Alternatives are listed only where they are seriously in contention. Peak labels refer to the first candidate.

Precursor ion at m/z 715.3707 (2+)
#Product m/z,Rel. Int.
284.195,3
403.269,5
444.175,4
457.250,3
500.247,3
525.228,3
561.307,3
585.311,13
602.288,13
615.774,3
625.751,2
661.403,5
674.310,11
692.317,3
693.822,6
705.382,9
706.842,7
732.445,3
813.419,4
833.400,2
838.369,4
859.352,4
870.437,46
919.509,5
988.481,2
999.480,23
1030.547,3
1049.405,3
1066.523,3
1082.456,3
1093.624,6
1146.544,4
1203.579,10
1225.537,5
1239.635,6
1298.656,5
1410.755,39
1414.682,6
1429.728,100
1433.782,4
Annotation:
- 457.25: y4
- 585.31: y6 +GA
- 813.42: y8 +VE
- 870.44: y9 +G
- 999.48: y10 +E
- 500.25: y10 2+
- 1146.54: y11 +F
- 1203.58: y12 +G
- 602.29: y12 2+
- 284.20: b3 +LLG
- 1298.66: y13-H2O
- 1429.73: prec
Putative peptide: LLGFEGVEGAQGPR
Estimated probability: 99%
Alternative assignments: none in contention
Modified residues: none
Elemental formula: C63H100N18O20
Calculated mass: 1428.7361 Da
Error: -6.5 ppm
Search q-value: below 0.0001
Source protein: Proteasome subunit alpha type (PDIGIT_LOCUS1636, A0A9W4U3A6)
Taxon: Periconia digitata
Measured neutral mass: 1428.727 Da
Residues whose order the peaks leave open: V7-E8, G9-A10, Q11-R14

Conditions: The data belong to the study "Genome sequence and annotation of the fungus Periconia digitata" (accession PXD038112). The sample is from Periconia digitata. The sample: strain: Y3 (CNCM I-4278); material: mycelium. The digesting enzyme was trypsin. Run on timsTOF Pro.